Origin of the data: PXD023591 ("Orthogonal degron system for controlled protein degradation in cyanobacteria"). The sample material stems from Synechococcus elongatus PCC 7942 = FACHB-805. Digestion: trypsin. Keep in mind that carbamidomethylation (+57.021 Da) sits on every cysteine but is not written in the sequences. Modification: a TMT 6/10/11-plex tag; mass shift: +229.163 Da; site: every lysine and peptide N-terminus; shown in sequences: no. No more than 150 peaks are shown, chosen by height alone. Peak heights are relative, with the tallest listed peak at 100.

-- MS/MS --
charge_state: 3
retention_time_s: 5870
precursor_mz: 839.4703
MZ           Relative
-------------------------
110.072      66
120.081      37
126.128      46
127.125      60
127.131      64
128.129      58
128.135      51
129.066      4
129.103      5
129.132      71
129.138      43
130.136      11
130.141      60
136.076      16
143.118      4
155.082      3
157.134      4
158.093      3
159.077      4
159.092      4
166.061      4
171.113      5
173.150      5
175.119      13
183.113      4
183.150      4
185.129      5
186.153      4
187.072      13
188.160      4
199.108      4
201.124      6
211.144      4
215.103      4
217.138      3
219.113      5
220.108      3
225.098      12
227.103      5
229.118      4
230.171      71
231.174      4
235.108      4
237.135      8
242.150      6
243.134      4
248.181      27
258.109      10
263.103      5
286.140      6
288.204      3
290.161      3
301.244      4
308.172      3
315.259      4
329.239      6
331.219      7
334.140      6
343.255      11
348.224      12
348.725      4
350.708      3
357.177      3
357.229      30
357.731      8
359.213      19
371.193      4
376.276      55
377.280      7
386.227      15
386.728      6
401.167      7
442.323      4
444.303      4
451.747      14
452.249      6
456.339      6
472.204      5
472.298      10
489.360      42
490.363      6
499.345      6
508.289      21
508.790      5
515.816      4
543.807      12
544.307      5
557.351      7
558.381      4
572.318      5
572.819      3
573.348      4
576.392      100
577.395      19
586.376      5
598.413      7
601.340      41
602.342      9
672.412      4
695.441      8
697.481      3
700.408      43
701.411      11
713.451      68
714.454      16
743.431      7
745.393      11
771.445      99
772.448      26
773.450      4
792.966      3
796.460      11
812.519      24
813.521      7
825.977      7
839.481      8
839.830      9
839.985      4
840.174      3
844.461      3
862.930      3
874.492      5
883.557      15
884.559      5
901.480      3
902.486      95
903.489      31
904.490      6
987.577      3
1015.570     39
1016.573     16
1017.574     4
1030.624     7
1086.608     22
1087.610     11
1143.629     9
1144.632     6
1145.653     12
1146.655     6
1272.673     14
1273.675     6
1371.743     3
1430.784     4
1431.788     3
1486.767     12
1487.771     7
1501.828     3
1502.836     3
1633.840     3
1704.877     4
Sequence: ELEVAMLAGEVDFAVHSLK 99%
Modified residues: only the fixed ones
Chemical formula: C108[13C]8H188N24[15N]2O33S
Mass error: +5.1 ppm
Explained intensity: 84%
Observed mass: 2515.389 Da
Residues whose order the peaks leave open: none
Matched peaks: 376.276 y1 +K, 489.360 y2 +L, 576.392 y3 +S, 713.451 y4 +H, 357.229 y4(2+), 812.519 y5 +V, 883.557 y6 +A, 1030.624 y7 +F, 515.816 y7(2+), 1145.653 y8 +D, 1430.784 y11 +GEV, 1501.828 y12 +A, 359.213 b1 +E, 472.298 b2 +L, 601.340 b3 +E, 700.408 b4 +V, 771.445 b5 +A, 902.486 b6 +M, 1015.570 b7 +L, 1086.608 b8 +A, 1143.629 b9 +G, 1272.673 b10 +E, 1371.743 b11 +V, 1486.767 b12 +D, 1633.840 b13 +F, 1704.877 b14 +A, 558.381 y3-18, 695.441 y4-18, 348.224 y4-18(2+), 331.219 a1, 444.303 a2, 573.348 a3, 672.412 a4, 874.492 a6, 987.577 a7, 129.066 AG internal, 143.118 VA-28 internal, 157.134 LA-28 internal, 159.077 GE-28 internal, 171.113 VA internal, 183.113 SL-18 internal, 185.129 LA internal, 187.072 GE internal, 201.124 SL internal, 215.103 VD internal, 219.113 FA internal, 225.098 HS internal, 229.118 EV internal, 235.108 DF-28 internal, 237.135 VH internal, 242.150 LAG internal, 243.134 LE internal, 258.109 AGE internal, 263.103 DF internal, 286.140 GEV internal, 308.172 AVH internal, 334.140 DFA internal, 357.177 AGEV internal, 371.193 LAGE internal, 401.167 GEVD internal, 110.072 imm. H, 120.081 imm. F, 230.171 tag ion, 126.128 tag reporter, 127.125 tag reporter, 127.131 tag reporter, 128.129 tag reporter, 128.135 tag reporter, 129.132 tag reporter, 129.138 tag reporter, 130.136 tag reporter, 130.141 tag reporter, 231.174 tag ion iso1, 348.725 y4-18(2+) iso1, 357.731 y4(2+) iso1, 377.280 y1 iso1, 490.363 y2 iso1, 577.395 y3 iso1, 602.342 b3 iso1, 701.411 b4 iso1, 714.454 y4 iso1, 772.448 b5 iso1, 773.450 b5 iso2, 813.521 y5 iso1, 884.559 y6 iso1, 903.489 b6 iso1, 904.490 b6 iso2, 1016.573 b7 iso1, 1017.574 b7 iso2, 1087.610 b8 iso1, 1144.632 b9 iso1, 1146.655 y8 iso1, 1273.675 b10 iso1, 1431.788 y11 iso1, 1487.771 b12 iso1, 1502.836 y12 iso1